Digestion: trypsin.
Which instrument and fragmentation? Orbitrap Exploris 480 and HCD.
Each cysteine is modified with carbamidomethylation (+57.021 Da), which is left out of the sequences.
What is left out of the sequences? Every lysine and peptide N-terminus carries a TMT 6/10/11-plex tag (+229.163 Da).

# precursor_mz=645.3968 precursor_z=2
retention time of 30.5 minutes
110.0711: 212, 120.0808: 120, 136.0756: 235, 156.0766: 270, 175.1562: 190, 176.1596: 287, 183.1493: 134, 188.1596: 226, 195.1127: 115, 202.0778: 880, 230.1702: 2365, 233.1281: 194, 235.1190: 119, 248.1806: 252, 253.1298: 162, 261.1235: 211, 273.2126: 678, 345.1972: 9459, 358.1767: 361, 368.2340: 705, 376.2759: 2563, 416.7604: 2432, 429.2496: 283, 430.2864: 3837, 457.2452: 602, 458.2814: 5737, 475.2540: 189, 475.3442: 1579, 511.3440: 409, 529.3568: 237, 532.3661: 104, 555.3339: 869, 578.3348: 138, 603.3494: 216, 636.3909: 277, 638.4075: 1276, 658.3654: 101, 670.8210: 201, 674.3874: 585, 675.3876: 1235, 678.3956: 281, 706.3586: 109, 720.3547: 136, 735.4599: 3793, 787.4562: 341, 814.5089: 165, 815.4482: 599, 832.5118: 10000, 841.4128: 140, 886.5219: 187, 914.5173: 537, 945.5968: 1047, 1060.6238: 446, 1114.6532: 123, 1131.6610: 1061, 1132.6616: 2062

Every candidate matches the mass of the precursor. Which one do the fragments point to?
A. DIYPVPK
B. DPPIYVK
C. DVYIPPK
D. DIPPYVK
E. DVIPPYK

D.

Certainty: secure, 99%
Fragment ions: 136.0756 = imm. Y, 195.1127 = internal-PP, 230.1702 = cleaved tag, 233.1281 = internal-PY-CO, 261.1235 = internal-PY, 345.1972 = b1, 358.1767 = internal-PPY, 368.2340 = y4^2, 376.2759 = y1, 416.7604 = y5^2, 430.2864 = a2, 457.2452 = internal-PPYV, 458.2814 = b2, 475.3442 = y2, 555.3339 = b3, 636.3909 = precursor-H2O^2, 638.4075 = y3, 735.4599 = y4, 787.4562 = a5, 815.4482 = b5, 832.5118 = y5, 886.5219 = a6, 914.5173 = b6, 945.5968 = y6